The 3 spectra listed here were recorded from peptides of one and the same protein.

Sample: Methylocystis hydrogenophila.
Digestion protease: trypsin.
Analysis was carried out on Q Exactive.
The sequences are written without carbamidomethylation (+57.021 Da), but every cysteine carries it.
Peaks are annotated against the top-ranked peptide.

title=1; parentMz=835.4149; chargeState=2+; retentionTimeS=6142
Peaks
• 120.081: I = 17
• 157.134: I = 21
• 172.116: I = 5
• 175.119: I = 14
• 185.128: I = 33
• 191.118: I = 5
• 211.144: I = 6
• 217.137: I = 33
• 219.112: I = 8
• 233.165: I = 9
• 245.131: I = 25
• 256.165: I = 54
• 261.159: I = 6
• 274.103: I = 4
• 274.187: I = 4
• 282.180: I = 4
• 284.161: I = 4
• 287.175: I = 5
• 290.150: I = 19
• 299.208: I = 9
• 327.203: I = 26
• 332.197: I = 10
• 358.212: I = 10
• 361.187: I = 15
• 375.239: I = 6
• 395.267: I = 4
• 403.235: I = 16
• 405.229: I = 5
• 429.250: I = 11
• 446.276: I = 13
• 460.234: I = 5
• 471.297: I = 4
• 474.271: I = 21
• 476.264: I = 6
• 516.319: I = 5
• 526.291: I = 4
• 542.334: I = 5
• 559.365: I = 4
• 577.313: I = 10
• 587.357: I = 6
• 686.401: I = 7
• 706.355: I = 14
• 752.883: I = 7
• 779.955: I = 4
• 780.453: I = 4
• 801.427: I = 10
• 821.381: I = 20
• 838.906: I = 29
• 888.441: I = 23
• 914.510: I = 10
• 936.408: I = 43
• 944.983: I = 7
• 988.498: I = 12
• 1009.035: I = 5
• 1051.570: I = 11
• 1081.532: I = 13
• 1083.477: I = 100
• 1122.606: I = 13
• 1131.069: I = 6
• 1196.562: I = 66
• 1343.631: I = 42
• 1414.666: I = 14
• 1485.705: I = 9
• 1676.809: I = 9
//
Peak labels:
120.08	imm. F
157.13	a2
175.12	y1
185.13	b2
191.12	int(AF-CO)
219.11	int(AF)
233.17	int(FL-CO)
256.17	b3
261.16	int(FL)
274.19	y2
290.15	int(AAF)
299.21	a4
327.20	b4
332.20	int(AFL)
403.24	int(LAAF)
405.23	y3
446.28	a5
474.27	b5
476.26	y4
577.31	y5
587.36	b6
706.36	y6
821.38	y7
936.41	y8
1083.48	y9
1196.56	y10
1343.63	y11
1414.67	y12
1485.71	y13
Putative IDs:
  ALAAFLFDDETAMVR (0.99)

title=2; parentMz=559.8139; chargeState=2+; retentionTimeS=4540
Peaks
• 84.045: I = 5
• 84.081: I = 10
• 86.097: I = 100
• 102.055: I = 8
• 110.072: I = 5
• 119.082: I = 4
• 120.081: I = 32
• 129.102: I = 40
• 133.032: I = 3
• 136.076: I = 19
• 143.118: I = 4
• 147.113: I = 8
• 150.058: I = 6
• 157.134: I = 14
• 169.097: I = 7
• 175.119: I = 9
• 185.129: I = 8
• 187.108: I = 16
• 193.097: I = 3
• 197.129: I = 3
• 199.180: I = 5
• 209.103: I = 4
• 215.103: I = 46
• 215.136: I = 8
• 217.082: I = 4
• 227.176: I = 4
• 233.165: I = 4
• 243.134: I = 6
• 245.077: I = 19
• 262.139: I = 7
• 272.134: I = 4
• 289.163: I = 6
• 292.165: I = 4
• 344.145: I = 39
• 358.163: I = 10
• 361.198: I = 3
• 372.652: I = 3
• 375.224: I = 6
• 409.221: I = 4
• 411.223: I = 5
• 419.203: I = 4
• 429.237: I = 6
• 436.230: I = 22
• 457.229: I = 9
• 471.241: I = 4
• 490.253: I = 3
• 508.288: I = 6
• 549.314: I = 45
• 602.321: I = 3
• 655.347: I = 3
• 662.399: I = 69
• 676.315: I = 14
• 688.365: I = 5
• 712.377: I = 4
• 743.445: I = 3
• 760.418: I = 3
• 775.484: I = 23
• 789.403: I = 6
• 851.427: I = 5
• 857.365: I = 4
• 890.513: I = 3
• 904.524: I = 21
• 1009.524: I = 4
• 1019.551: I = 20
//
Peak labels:
84.05	imm. E-H2O
86.10	imm. L/I
102.06	imm. E
120.08	imm. F
175.12	y1
187.11	a2
199.18	int(II-CO)
215.10	b2
217.08	int(DE-CO)
227.18	int(II)
243.13	int(EI)
245.08	int(DE)
272.13	y2-NH3
289.16	y2
344.15	b3
358.16	int(DEI)
419.20	y3-NH3
429.24	a4
436.23	y3
457.23	b4
549.31	y4
662.40	y5
775.48	y6
904.52	y7
1019.55	y8
Putative IDs:
  VDEIILFNR (0.99)
Probably co-isolated: IAYKPGLFLNADLDK [z=3] - y1 147.11, b2 185.13, y2 262.14, y3 375.22, y4 490.25, b7 743.45, b8 890.51

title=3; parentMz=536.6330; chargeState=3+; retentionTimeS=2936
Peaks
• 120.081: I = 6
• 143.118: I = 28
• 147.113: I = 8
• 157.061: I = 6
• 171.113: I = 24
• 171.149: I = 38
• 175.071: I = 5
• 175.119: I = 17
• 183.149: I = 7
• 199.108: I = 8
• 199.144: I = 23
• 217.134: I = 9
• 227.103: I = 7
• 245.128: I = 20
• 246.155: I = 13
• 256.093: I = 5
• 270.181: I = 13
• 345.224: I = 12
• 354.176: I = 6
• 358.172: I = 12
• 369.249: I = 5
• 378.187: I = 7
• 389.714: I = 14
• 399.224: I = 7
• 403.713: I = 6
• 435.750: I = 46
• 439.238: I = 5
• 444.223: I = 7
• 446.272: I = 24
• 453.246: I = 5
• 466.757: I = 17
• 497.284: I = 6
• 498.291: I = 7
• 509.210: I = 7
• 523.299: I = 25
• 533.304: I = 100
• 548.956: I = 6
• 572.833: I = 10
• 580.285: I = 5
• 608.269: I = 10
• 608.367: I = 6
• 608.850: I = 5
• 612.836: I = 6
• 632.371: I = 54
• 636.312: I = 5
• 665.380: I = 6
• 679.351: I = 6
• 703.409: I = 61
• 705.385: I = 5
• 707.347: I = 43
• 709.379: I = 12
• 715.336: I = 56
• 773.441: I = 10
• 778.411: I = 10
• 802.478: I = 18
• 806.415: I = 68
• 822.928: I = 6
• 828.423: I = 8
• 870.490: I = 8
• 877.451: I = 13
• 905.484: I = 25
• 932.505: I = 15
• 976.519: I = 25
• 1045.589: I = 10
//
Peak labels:
143.12	int(AV-CO)
171.11	int(AV)
171.15	a2
175.12	y1
199.14	b2
270.18	int(AVV)
345.22	y3
354.18	b7 2+
369.25	int(VVAV)
403.71	b8 2+
446.27	y4
453.25	b9 2+
533.30	y5
612.84	y12 2+
632.37	y6
636.31	b6
679.35	a7
703.41	y7
705.39	y14 2+
707.35	b7
802.48	y8
806.42	b8
905.48	b9
976.52	b10
Putative IDs:
  VVGQHDAVVAVSTAVR (0.99)

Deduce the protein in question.
Chaperone protein ClpB (clpB, A0ABX6ENM8, Methylocystis rosea).

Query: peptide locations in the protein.
VVGQHDAVVAVSTAVR (569-584), ALAAFLFDDETAMVR (616-630), VDEIILFNR (756-764).

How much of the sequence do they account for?
5% of the sequence (40 out of 874 residues).